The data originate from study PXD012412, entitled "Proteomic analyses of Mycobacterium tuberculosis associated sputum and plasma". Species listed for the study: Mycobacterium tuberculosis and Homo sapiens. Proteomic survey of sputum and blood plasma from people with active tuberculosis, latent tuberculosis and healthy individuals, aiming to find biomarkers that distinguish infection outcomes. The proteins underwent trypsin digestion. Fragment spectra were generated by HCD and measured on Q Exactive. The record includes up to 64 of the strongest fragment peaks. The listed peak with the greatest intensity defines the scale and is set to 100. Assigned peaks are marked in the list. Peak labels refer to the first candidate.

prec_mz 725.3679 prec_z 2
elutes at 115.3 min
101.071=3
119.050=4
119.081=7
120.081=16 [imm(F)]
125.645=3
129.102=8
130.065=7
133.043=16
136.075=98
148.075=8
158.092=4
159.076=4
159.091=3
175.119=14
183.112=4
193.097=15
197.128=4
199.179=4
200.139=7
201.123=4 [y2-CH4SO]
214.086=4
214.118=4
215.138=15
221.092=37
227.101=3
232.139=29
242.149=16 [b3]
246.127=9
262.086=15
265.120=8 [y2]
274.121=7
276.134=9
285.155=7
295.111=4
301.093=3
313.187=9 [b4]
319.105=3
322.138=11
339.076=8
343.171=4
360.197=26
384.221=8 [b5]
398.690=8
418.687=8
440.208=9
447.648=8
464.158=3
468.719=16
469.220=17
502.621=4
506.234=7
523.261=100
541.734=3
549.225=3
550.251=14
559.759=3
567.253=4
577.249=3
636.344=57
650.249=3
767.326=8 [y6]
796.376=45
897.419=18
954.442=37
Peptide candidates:
- AAVAAVLSPEEFM(ox)V | 45%
- something else | 55%
Precursor neutral mass: 1448.721 Da